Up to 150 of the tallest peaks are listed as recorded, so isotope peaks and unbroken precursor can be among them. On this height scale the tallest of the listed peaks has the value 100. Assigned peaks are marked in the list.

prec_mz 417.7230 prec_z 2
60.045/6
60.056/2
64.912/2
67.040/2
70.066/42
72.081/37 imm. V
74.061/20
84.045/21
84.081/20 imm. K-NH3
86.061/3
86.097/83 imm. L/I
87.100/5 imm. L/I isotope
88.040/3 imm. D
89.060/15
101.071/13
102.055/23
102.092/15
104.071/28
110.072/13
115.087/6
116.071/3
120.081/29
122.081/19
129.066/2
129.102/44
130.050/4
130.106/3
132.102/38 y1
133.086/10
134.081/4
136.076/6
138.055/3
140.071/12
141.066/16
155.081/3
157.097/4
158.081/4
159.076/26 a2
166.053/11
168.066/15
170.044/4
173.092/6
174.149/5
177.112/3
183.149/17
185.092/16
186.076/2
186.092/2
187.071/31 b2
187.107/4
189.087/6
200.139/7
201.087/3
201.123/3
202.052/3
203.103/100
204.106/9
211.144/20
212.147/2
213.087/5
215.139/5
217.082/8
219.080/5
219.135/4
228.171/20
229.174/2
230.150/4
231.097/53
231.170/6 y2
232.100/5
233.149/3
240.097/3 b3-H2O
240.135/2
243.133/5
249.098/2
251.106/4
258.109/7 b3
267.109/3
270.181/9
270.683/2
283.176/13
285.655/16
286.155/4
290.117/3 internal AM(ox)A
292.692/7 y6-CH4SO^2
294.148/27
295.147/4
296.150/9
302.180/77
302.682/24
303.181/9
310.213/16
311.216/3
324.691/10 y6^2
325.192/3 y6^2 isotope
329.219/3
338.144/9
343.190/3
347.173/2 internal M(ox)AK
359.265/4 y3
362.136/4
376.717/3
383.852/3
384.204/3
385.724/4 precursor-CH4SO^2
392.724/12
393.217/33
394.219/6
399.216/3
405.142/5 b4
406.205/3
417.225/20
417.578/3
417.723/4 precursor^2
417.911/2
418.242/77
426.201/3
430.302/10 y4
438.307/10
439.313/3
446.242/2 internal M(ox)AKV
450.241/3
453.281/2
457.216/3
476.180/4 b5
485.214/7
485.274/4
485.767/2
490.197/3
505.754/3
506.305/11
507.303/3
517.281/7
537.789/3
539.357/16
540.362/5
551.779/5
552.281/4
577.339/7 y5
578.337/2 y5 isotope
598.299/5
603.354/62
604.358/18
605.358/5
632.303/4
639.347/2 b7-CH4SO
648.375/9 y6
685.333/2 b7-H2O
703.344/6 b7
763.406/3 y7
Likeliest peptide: ADAM(ox)AKVL
Estimated probability: 0.99
Not ruled out: none found
Mods: oxidation on M4
Chemical formula: C35H63N9O12S
Theoretical neutral mass: 833.4317 Da
Mass error: -0.3 ppm
Bonds covered: 7 of 7
From protein: RRP15-like protein (RRP15, Q9Y3B9)

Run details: Derived from Homo sapiens. Sample conditions: strain: HMy2.C1R transfected with HLA-B*40:02; material: B lymphoblastoid cells; extract: HLA class I-bound peptides (W6/32 immunoaffinity, acid elution). Prep note: protease digestion skipped. Data were collected with HCD fragmentation on Q Exactive.